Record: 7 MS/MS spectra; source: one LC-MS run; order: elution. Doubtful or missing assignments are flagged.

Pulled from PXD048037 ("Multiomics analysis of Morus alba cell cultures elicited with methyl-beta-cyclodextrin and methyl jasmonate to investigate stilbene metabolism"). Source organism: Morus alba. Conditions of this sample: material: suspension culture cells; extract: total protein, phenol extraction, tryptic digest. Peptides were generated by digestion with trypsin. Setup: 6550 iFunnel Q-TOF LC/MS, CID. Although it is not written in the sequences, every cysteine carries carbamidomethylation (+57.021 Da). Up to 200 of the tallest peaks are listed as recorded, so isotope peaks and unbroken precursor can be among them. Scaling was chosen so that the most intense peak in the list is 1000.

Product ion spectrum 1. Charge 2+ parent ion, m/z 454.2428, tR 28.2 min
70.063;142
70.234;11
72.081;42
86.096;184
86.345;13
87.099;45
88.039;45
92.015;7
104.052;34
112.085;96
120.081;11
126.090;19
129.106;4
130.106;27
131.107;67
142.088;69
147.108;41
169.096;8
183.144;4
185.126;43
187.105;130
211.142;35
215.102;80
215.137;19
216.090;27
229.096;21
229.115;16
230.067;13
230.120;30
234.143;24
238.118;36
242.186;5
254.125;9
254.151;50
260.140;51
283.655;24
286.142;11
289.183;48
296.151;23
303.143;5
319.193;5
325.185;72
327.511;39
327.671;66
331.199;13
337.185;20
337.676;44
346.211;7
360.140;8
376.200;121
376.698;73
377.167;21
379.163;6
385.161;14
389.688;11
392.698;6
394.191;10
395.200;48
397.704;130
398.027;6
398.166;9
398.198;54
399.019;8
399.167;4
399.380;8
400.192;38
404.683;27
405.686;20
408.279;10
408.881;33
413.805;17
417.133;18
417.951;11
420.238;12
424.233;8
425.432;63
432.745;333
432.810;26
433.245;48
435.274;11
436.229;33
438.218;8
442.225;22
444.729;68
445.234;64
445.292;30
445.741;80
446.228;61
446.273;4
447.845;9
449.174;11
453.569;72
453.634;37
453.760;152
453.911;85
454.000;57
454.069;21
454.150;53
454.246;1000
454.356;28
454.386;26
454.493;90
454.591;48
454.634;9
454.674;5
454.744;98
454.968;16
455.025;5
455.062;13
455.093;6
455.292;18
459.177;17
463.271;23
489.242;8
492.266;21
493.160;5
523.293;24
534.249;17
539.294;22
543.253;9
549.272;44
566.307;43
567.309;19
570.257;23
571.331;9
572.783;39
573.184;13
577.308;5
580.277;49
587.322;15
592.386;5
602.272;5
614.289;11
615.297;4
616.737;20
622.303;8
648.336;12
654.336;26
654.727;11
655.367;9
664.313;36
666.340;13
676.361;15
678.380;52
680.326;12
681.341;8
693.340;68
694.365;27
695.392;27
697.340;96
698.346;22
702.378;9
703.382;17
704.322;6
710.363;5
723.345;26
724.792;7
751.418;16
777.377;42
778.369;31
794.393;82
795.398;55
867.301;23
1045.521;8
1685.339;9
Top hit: LPMK[+43.0058]YGR
Probability correct: 90%
Error: -3.9 ppm
Intensity explained: 32%
Observed mass: 906.471 Da
Fragment assignments: 70.063 [imm(P)]; 86.096 [imm(L/I)]; 87.099 [imm(L/I) isotope]; 104.052 [imm(M)]; 211.142 [b2]; 283.655 [y4(2+)]; 395.200 [y3]; 397.704 [y6(2+)]; 454.246 [precursor(2+)]; 549.272 [y4-17]; 566.307 [y4]; 567.309 [y4 isotope]; 676.361 [b5]; 680.326 [y5-17]; 697.340 [y5]; 698.346 [y5 isotope]; 777.377 [y6-17]; 794.393 [y6]; 795.398 [y6 isotope]

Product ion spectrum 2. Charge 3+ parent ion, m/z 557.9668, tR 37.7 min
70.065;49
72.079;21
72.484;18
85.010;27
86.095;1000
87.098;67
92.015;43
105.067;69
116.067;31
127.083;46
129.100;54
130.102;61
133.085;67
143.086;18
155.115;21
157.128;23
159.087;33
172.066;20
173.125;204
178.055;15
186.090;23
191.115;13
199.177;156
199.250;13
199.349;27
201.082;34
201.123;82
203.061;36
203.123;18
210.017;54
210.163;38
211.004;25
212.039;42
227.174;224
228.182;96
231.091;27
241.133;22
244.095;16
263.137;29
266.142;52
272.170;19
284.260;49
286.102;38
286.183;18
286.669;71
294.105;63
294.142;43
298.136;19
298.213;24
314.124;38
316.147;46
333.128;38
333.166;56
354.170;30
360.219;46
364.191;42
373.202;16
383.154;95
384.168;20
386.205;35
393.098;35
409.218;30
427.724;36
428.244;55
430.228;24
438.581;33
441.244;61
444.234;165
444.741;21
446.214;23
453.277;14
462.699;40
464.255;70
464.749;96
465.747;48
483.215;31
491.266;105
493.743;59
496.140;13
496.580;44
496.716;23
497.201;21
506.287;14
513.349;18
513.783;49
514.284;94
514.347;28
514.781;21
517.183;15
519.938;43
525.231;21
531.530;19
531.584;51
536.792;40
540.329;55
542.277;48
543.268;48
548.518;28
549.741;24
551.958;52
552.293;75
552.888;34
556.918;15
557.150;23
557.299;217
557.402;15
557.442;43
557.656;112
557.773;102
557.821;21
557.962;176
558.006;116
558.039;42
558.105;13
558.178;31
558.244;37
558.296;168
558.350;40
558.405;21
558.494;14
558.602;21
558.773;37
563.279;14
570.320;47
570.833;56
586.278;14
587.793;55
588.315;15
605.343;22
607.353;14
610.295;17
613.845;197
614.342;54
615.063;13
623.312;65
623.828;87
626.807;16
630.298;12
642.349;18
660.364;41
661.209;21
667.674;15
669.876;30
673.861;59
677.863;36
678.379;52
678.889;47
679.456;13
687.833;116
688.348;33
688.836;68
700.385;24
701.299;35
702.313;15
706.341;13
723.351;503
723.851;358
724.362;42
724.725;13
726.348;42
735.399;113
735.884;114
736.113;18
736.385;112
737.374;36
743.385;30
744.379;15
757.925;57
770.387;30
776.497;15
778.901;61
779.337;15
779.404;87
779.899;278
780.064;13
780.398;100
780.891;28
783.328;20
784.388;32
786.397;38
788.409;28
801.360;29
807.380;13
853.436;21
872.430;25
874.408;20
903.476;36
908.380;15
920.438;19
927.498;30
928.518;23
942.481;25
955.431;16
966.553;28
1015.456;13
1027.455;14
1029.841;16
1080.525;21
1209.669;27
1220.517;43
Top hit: LSDQSLVGNNEPLKR selected as M+2
Probability correct: 35%
Not ruled out: ILAEAEKENQNWVK, 25%; none of these, 40%
More than one sequence is compatible with the scan.
Observed mass: 1670.879 Da (M+2 peak)
Fragment assignments for the first candidate: 70.065 [imm(P)]; 72.079 [imm(V)]; 86.095 [imm(L/I)]; 87.098 [imm(L/I) isotope]; 173.125 [a2]; 201.123 [b2]; 286.183 [y2-17]; 298.136 [b3-18]; 316.147 [b3]; 464.255 [y8(2+)]; 513.349 [y4]; 513.783 [y9(2+)]; 514.284 [y9(2+) isotope]; 514.347 [y4 isotope]; 514.781 [y9(2+) 2nd isotope]; 557.299 [precursor(3+)]; 570.320 [y10(2+)]; 613.845 [y11(2+)]; 614.342 [y11(2+) isotope]; 677.863 [y12(2+)]; 735.399 [y13(2+)]; 743.385 [b7]; 770.387 [y14-17(2+)]; 778.901 [y14(2+)]; 779.404 [y14(2+) isotope]; 779.899 [y14(2+) 2nd isotope]; 780.398 [y14(2+) 3rd isotope]; 853.436 [y7-17]; 927.498 [y8]; 1209.669 [y11-17]

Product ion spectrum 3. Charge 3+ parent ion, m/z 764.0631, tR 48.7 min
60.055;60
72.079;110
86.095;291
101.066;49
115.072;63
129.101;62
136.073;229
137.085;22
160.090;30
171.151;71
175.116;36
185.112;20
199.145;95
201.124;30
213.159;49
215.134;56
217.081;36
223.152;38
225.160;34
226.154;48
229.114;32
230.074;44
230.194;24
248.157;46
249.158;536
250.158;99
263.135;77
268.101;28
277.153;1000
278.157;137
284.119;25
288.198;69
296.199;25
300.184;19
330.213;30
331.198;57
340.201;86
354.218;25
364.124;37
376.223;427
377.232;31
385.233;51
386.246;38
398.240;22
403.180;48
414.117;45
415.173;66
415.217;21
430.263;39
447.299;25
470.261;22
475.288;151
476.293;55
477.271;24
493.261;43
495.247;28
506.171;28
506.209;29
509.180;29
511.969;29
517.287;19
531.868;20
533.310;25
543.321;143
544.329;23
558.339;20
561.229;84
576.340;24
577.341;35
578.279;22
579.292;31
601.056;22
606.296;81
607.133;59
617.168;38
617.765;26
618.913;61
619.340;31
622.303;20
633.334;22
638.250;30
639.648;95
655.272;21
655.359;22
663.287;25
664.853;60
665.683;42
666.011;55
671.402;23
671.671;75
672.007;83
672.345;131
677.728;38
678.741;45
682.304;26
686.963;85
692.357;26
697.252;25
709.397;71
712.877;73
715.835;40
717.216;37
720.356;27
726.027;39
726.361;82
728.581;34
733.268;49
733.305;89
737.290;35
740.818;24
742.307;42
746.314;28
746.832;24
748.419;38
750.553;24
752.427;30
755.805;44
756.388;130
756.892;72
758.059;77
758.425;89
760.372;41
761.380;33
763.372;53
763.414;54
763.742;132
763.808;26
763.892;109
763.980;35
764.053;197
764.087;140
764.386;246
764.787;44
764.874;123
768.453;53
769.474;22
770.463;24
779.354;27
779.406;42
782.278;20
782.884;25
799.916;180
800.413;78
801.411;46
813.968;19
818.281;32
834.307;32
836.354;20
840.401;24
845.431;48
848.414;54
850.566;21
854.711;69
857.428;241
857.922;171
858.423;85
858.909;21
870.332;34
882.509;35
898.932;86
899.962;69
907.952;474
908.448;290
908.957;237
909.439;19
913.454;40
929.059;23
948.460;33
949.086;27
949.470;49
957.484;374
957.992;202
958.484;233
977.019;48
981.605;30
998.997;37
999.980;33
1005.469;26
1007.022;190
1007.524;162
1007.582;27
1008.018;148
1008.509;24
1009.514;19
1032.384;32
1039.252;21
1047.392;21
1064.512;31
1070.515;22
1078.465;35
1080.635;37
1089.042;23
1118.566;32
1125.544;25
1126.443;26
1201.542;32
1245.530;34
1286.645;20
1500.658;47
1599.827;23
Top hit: IYVVTDSSDNDVVNPKPGTLR selected as M+1
Probability correct: 99%
Intensity explained: 52%
Observed mass: 2289.167 Da (M+1 peak)
Fragment assignments: 72.079 [imm(V)]; 86.095 [imm(L/I)]; 136.073 [imm(Y)]; 175.116 [y1]; 199.145 [internal VV]; 201.124 [internal VT]; 217.081 [internal TD]; 226.154 [internal PK]; 230.074 [internal DN]; 249.158 [a2]; 277.153 [b2]; 278.157 [b2 isotope]; 288.198 [y2]; 376.223 [b3]; 403.180 [internal VTDS]; 415.217 [internal VVTD]; 475.288 [b4]; 476.293 [b4 isotope]; 543.321 [y5]; 544.329 [y5 isotope]; 576.340 [b5]; 577.341 [b5 isotope]; 655.359 [y12(2+)]; 712.877 [y13(2+)]; 726.027 [y20(3+)]; 726.361 [y20(3+) isotope]; 756.388 [y14(2+)]; 756.892 [y14(2+) isotope]; 758.059 [precursor-17(3+)]; 760.372 [b7-18]; 761.380 [b7-18 isotope]; 768.453 [y7]; 799.916 [y15(2+)]; 800.413 [y15(2+) isotope]; 848.414 [y16-18(2+)]; 857.428 [y16(2+)]; 857.922 [y16(2+) isotope]; 858.423 [y16(2+) 2nd isotope]; 882.509 [y8]; 898.932 [y17-18(2+)]; 907.952 [y17(2+)]; 908.448 [y17(2+) isotope]; 908.957 [y17(2+) 2nd isotope]; 913.454 [b17-18(2+)]; 948.460 [y18-18(2+)]; 957.484 [y18(2+)]; 957.992 [y18(2+) isotope]; 1007.022 [y19(2+)]; 1007.524 [y19(2+) isotope]; 1008.018 [y19(2+) 2nd isotope]; 1080.635 [y10]

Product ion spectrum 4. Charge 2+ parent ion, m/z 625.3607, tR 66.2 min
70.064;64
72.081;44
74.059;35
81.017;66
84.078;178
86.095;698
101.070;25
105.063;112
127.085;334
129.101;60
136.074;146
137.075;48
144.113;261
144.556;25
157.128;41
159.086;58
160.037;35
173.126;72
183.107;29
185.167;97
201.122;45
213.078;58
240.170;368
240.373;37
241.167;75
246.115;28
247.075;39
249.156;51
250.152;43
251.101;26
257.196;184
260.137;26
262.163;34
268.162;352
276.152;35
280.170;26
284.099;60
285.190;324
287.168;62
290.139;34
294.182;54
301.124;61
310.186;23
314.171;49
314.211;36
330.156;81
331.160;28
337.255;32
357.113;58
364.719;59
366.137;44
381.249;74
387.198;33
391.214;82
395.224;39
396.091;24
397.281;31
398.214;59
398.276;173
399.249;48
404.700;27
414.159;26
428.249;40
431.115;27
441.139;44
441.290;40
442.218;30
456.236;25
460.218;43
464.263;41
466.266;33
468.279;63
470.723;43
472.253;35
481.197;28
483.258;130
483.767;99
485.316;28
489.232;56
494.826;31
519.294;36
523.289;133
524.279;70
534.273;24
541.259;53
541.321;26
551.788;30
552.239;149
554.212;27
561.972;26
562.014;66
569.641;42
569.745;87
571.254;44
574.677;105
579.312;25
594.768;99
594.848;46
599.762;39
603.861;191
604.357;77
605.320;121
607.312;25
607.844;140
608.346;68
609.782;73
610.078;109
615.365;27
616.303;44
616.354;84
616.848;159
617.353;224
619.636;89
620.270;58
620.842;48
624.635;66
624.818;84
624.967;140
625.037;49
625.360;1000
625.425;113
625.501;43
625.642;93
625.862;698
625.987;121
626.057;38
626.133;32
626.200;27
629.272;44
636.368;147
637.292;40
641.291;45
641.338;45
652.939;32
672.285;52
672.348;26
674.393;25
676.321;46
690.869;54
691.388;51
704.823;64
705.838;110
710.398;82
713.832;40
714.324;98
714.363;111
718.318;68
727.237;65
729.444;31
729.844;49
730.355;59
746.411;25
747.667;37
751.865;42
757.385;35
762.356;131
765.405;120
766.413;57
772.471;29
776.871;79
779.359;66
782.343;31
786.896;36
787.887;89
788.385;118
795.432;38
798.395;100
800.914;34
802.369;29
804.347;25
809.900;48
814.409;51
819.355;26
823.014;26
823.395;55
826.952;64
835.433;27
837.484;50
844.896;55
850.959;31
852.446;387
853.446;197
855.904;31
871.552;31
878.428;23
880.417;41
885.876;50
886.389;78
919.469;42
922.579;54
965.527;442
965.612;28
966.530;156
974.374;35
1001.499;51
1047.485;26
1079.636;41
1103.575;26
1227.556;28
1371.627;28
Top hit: K[+43.0058]LLSELGATFK
Probability correct: 90%
Error: -0.8 ppm
Intensity explained: 35%
Observed mass: 1248.707 Da
Fragment assignments: 74.059 [imm(T)]; 86.095 [imm(L/I)]; 129.101 [y1-18]; 144.113 [a1]; 257.196 [a2]; 268.162 [b2-17]; 285.190 [b2]; 294.182 [y2]; 381.249 [b3-17]; 395.224 [y3]; 398.276 [b3]; 428.249 [b8(2+)]; 466.266 [y4]; 468.279 [b4-17]; 485.316 [b4]; 523.289 [y5]; 616.354 [precursor-18(2+)]; 616.848 [precursor-17(2+)]; 617.353 [precursor-17(2+) isotope]; 625.360 [precursor(2+)]; 636.368 [y6]; 710.398 [b6-17]; 765.405 [y7]; 766.413 [y7 isotope]; 835.433 [y8-17]; 837.484 [b8-18]; 852.446 [y8]; 853.446 [y8 isotope]; 965.527 [y9]; 966.530 [y9 isotope]

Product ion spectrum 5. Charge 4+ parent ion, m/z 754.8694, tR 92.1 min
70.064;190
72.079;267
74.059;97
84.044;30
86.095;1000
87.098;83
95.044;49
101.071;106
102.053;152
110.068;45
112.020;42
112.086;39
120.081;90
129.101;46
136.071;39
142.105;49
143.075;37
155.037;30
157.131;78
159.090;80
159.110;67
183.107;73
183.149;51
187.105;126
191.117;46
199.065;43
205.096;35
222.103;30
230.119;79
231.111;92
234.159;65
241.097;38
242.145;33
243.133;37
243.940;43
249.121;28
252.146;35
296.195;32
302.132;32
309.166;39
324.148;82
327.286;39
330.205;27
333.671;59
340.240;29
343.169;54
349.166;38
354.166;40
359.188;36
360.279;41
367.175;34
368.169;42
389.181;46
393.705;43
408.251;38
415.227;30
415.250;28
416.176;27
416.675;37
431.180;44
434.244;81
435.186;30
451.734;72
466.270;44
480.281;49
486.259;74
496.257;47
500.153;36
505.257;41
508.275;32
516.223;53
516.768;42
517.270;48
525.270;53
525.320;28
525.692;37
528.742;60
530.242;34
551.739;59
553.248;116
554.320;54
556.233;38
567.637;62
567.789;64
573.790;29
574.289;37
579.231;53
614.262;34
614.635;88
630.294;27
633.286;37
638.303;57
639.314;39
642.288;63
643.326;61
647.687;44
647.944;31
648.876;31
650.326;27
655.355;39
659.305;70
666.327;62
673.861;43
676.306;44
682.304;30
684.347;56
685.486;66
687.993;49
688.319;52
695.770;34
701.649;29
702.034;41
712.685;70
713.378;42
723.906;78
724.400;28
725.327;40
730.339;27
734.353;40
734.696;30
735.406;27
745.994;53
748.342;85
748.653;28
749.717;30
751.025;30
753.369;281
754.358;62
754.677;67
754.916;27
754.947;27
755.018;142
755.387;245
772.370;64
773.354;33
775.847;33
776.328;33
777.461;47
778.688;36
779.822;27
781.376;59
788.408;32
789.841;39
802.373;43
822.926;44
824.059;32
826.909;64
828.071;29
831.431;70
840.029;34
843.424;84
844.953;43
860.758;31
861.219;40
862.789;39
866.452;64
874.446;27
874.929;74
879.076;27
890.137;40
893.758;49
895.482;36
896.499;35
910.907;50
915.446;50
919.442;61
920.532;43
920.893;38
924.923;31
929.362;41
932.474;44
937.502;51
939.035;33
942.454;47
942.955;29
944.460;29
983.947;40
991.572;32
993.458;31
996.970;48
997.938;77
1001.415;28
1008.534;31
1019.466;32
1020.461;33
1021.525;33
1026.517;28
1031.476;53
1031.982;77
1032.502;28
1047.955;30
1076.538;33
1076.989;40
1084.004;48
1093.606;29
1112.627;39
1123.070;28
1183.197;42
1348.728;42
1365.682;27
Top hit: VSDVELEFLTGSDKIDDESALSLWHPN
Probability correct: 85%
Not ruled out: none of these, 15%
Error: +4.5 ppm
Intensity explained: 28%
Observed mass: 3015.448 Da
Fragment assignments: 70.064 [imm(P)]; 72.079 [imm(V)]; 74.059 [imm(T)]; 84.044 [imm(E-18)]; 86.095 [imm(L/I)]; 87.098 [imm(L/I) isotope]; 110.068 [imm(H)]; 120.081 [imm(F)]; 159.090 [imm(W)]; 159.110 [a2]; 187.105 [b2]; 302.132 [b3]; 333.671 [y5(2+)]; 367.175 [y3]; 530.242 [b5]; 553.248 [y4]; 643.326 [b6]; 666.327 [y5]; 772.370 [b7]; 866.452 [y7]; 874.929 [b16(2+)]; 919.442 [b8]; 937.502 [y8]; 942.454 [y17(2+)]; 942.955 [y17(2+) isotope]; 983.947 [y18-18(2+)]; 996.970 [b18(2+)]; 1031.476 [b19-18(2+)]; 1031.982 [b19-17(2+)]

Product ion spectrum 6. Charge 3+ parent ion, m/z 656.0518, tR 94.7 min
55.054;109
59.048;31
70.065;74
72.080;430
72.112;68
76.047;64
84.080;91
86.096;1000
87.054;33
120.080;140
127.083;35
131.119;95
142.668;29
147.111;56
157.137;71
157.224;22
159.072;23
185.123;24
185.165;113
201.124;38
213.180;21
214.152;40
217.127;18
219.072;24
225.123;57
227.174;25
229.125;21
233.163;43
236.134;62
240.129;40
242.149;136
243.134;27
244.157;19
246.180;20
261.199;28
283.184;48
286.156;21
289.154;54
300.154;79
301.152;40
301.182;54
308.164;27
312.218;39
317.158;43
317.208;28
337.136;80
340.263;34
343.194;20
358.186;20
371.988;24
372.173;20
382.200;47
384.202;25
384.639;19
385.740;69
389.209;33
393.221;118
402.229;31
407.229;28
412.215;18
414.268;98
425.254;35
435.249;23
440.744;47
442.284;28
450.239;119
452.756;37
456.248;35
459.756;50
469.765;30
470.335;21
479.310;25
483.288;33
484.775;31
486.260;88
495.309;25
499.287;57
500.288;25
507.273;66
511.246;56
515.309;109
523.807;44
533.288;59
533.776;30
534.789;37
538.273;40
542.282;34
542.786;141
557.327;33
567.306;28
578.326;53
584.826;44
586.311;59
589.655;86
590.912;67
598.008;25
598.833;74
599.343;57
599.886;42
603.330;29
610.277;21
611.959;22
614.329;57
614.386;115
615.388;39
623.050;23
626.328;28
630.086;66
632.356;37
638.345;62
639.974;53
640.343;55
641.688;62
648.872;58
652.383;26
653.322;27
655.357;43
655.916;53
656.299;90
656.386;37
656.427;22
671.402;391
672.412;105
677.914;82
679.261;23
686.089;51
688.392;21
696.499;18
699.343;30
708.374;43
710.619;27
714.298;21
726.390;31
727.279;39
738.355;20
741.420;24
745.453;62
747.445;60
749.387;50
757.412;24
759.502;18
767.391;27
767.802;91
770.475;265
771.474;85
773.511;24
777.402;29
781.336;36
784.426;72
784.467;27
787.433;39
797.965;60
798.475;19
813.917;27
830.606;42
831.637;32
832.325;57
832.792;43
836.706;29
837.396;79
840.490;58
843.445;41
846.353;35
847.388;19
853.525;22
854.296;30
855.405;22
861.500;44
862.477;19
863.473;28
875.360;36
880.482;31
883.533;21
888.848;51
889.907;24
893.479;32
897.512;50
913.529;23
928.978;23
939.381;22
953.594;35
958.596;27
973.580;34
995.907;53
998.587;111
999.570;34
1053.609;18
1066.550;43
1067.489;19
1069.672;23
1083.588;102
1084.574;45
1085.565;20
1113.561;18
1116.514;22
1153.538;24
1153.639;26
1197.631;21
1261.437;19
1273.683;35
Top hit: LQTGVNK[+43.0058]LADLVGVTLGPK
Probability correct: 85%
Not ruled out: none of these, 15%
Error: +3.9 ppm
Intensity explained: 39%
Observed mass: 1965.134 Da
Fragment assignments: 70.065 [imm(P)]; 72.080 [imm(V)]; 84.080 [imm(K-17)]; 86.096 [imm(L/I)]; 87.054 [imm(N)]; 147.111 [y1]; 201.124 [internal VT]; 214.152 [a2]; 225.123 [b2-17]; 242.149 [b2]; 300.154 [internal LAD]; 301.182 [y3]; 343.194 [b3]; 382.200 [b4-18]; 384.202 [b7-17(2+)]; 385.740 [y8(2+)]; 414.268 [y4]; 440.744 [b8-17(2+)]; 442.284 [y9(2+)]; 484.775 [b9(2+)]; 499.287 [b5]; 500.288 [b5 isotope]; 515.309 [y5]; 533.288 [b10-18(2+)]; 533.776 [b10-17(2+)]; 542.282 [b10(2+)]; 598.833 [b11(2+)]; 614.386 [y6]; 615.388 [y6 isotope]; 671.402 [y7]; 767.391 [b7-17]; 770.475 [y8]; 771.474 [y8 isotope]; 784.426 [b7]; 880.482 [b8-17]; 897.512 [b8]; 998.587 [y10]; 1066.550 [b10-17]; 1083.588 [b10]

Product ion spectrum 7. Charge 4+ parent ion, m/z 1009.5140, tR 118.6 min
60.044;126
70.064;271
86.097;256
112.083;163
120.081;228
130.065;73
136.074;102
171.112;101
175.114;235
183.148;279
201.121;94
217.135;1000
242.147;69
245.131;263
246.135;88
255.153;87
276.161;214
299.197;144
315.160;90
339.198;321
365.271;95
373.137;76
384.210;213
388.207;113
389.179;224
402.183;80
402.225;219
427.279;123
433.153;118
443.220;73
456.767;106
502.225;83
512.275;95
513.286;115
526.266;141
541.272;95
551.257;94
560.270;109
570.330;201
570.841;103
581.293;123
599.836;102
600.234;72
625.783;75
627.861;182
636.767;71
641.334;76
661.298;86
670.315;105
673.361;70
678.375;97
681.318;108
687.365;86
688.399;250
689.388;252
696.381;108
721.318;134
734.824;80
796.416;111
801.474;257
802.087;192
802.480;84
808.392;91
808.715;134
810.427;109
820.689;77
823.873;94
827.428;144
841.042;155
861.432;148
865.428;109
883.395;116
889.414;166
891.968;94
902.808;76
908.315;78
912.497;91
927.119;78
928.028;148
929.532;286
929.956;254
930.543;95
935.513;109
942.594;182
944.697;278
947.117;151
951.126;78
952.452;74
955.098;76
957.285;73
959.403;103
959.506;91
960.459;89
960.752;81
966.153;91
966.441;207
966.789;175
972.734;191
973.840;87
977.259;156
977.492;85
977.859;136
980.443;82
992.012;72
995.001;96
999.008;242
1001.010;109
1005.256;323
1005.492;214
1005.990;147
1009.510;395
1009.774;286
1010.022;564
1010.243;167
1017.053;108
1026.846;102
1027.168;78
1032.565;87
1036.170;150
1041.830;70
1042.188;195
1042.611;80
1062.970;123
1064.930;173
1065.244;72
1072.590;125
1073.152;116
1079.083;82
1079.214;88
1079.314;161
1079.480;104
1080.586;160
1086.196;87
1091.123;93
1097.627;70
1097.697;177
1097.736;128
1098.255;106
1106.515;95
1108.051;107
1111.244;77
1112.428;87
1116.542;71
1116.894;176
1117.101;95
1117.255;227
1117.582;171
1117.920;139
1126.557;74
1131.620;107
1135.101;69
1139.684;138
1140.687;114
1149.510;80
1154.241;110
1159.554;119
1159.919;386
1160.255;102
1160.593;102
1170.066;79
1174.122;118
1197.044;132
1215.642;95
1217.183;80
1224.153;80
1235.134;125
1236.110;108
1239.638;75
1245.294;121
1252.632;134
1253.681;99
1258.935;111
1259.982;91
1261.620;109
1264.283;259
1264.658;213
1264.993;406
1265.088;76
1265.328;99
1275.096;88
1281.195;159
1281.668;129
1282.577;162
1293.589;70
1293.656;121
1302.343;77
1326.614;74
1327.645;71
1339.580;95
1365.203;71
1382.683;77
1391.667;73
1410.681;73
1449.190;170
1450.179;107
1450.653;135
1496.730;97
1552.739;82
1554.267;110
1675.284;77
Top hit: MIGSGLQGVDFYAINTDAQALVHSAAENPLQIGELLTR with a sodium ion in place of a proton (+21.982 Da) (unlocalised)
Probability correct: 40%
Not ruled out: none of these, 60%
Observed mass: 4034.027 Da
Fragment assignments: 60.044 [imm(S)]; 70.064 [imm(P)]; 86.097 [imm(L/I)]; 120.081 [imm(F)]; 136.074 [imm(Y)]; 217.135 [a2]; 245.131 [b2]; 246.135 [b2 isotope]; 276.161 [y2]; 339.198 [internal PLQ]; 389.179 [b4]; 456.767 [y8-17(2+)]; 541.272 [b6-18]; 570.330 [y10(2+)]; 670.315 [b7-17]; 688.399 [y6]; 801.474 [y7]; 802.480 [y7 isotope]; 912.497 [y8-17]; 929.532 [y8]; 930.543 [y8 isotope]; 952.452 [a10]; 980.443 [b10]; 1005.256 [precursor-17(4+)]; 1009.510 [precursor(4+)]; 1042.611 [y9]; 1080.586 [y20(2+)]; 1116.894 [y31(3+)]; 1139.684 [y10]; 1140.687 [y10 isotope]; 1215.642 [y23-17(2+)]; 1224.153 [y23(2+)]; 1245.294 [y35(3+)]; 1264.283 [y36(3+)]; 1391.667 [b27(2+)]